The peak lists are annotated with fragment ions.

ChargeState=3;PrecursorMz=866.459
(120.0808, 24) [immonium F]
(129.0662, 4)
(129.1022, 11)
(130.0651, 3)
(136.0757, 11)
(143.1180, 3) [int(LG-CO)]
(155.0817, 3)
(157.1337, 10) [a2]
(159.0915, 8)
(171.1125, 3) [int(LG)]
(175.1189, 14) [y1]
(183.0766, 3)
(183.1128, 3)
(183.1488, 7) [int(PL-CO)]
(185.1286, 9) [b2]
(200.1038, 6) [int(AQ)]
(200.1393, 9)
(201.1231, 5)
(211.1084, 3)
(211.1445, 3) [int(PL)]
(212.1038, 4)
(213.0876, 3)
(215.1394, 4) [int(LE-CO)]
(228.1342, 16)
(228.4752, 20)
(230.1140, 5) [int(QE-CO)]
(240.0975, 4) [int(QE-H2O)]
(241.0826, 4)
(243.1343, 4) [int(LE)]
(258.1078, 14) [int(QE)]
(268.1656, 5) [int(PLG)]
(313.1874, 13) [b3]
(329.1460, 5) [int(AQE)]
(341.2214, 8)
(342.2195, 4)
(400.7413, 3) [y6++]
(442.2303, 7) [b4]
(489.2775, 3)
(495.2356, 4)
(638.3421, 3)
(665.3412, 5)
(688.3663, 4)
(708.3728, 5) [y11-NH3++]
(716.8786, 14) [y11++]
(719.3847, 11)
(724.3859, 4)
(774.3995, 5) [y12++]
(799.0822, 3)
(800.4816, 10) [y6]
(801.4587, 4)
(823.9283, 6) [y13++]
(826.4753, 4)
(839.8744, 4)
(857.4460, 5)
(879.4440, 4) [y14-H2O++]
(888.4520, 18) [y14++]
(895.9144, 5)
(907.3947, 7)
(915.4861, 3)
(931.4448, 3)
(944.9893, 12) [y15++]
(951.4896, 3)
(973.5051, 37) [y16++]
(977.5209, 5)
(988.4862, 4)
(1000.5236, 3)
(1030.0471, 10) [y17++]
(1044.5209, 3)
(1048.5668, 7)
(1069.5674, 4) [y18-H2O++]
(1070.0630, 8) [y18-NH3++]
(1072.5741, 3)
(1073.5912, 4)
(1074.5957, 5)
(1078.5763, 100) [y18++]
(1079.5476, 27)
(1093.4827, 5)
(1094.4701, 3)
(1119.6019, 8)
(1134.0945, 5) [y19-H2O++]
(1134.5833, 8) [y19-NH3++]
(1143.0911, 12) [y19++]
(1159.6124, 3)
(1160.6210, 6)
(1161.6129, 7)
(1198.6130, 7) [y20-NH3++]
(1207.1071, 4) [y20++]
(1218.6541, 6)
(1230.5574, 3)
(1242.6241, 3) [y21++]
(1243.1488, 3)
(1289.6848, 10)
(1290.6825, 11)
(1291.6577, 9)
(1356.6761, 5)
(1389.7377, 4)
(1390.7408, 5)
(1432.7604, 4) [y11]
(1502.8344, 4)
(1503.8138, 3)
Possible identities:
* LAQEPLGLEVDQFLEDVRLQER [high]
Elemental formula: C114H185N31O38
Share of listed intensity explained: 54%
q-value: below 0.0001
Residues the ladder does not order: Q12-D16, V17-E21

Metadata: Species of origin: Homo sapiens. Sample details: strain: HEK-293T; material: nuclear extract; extract: mNeonGreen-Trap immunoprecipitation. Proteins were subjected to digestion with trypsin. Measured on Orbitrap Exploris 480 (HCD).